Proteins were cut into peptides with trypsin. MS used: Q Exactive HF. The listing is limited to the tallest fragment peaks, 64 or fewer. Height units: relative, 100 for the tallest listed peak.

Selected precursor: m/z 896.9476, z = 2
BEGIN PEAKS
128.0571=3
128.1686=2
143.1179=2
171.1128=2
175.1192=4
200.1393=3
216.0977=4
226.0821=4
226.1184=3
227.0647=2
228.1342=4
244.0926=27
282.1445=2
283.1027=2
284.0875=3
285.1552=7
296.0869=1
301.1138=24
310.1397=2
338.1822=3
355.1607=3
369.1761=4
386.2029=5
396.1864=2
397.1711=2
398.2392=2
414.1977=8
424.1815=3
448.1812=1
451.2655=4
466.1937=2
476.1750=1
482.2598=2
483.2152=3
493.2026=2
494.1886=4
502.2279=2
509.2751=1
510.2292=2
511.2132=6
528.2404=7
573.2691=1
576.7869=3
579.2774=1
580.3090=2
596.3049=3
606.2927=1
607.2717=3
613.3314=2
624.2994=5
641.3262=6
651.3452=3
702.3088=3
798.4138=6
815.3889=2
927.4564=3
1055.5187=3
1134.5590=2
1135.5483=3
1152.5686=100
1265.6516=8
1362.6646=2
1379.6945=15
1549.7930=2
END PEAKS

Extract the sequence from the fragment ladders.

Precursor at m/z 896.9476 and 2+, hence neutral mass 1791.881 Da.

We read the y series from the C-terminus, starting from water plus a proton (19.018):
y1 175.1192: +156.1014 = R
y2 338.1822: +163.0630 = Y
y3 451.2655: +113.0833 = L/I
y4 580.3090: +129.0435 = E
y5 651.3452: +71.0362 = A
y6 798.4138: +147.0686 = F
y7 927.4564: +129.0426 = E
y8 1055.5187: +128.0623 = Q
y9 1152.5686: +97.0499 = P
y10 1265.6516: +113.0830 = L/I
y11 1379.6945: +114.0429 = N
y13 1549.7930: +170.0985 = a gap (could be A + V, or G + L/I, in either order)
Mass difference, last y ion to MH+: 243.09 = a gap (could be D + Q, or E + N, or G + W, in either order)

b series, read from the N-terminus, starting from a proton (1.007):
b2 244.0926: +243.0853 = a gap (could be D + Q, or E + N, or G + W, in either order)
b3 301.1138: +57.0212 = G
b4 414.1977: +113.0839 = L/I
b5 528.2404: +114.0427 = N
b6 641.3262: +113.0858 = L/I

So far the sequence reads [243.0853]GLNLPQEFAELYR, with masses in place of the unread parts. Any L could be I.

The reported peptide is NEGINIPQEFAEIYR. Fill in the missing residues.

- NE: calculated 243.086, observed 243.0853
Calculated mass 1791.879 Da; observed 1791.881 Da.

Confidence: almost certain, 99%
Ion assignments: 175.1192 (y1) | 338.1822 (y2) | 451.2655 (y3) | 580.3090 (y4) | 651.3452 (y5) | 798.4138 (y6) | 927.4564 (y7) | 1055.5187 (y8) | 1152.5686 (y9) | 576.7869 (y9^2) | 1265.6516 (y10) | 1379.6945 (y11) | 1549.7930 (y13) | 244.0926 (b2) | 301.1138 (b3) | 414.1977 (b4) | 528.2404 (b5) | 641.3262 (b6) | 1134.5590 (y9-H2O) | 1135.5483 (y9-NH3) | 1362.6646 (y11-NH3) | 226.0821 (b2-H2O) | 227.0647 (b2-NH3) | 283.1027 (b3-H2O) | 284.0875 (b3-NH3) | 396.1864 (b4-H2O) | 397.1711 (b4-NH3) | 510.2292 (b5-H2O) | 511.2132 (b5-NH3) | 624.2994 (b6-NH3) | 216.0977 (a2) | 386.2029 (a4) | 613.3314 (a6) | 143.1179 (internal GI-CO) | 171.1128 (internal GI) | 200.1393 (internal IN-CO) | 226.1184 (internal PQ) | 228.1342 (internal IN) | 285.1552 (internal GIN) | 355.1607 (internal PQE) | 398.2392 (internal GINI) | 502.2279 (internal PQEF) | 573.2691 (internal PQEFA) | 702.3088 (internal PQEFAE)